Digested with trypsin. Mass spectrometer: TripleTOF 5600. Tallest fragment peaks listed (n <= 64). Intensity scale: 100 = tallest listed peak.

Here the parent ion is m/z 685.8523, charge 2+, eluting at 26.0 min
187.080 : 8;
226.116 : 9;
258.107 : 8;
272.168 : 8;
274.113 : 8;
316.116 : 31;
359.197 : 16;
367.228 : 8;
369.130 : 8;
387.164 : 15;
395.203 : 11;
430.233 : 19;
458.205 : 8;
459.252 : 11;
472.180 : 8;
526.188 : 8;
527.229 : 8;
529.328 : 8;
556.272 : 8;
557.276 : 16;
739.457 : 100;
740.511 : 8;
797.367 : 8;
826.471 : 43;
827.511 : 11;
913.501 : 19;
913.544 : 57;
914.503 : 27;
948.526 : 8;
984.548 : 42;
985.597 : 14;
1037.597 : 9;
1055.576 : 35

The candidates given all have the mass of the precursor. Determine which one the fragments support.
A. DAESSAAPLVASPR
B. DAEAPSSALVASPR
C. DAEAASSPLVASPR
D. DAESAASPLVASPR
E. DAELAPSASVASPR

Choice C (DAEAASSPLVASPR).

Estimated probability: 0.99
Peak labels:
272.168 y2+
316.116 b3+
359.197 y3+
369.130 b4-H2O+
387.164 b4+
430.233 y4+
458.205 b5+
527.229 b6-H2O+
529.328 y5+
739.457 y7+
826.471 y8+
913.501 y9+
984.548 y10+
1037.597 y11-H2O+
1055.576 y11+